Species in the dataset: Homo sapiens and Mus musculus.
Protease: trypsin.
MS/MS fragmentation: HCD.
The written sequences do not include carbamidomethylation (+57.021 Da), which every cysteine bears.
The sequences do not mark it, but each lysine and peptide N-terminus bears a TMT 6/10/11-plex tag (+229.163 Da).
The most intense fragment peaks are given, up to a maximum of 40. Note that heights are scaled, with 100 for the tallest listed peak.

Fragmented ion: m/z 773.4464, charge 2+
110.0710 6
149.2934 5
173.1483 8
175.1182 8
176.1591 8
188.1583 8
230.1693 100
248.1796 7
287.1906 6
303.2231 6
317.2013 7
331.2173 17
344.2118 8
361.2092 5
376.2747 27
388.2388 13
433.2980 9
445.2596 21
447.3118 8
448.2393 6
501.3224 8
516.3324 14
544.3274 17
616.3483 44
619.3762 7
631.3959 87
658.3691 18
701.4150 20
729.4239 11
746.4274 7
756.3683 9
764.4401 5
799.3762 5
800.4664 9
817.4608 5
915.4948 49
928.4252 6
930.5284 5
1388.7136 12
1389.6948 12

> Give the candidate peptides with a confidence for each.
SALDLADPSAK, secure

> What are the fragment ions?
mz,ion
230.1693,tag ion
317.2013,b1
376.2747,y1
388.2388,b2
447.3118,y2
501.3224,b3
516.3324,y3-18
616.3483,b4
631.3959,y4
746.4274,y5
764.4401,precursor-18^2
800.4664,b6
817.4608,y6
915.4948,b7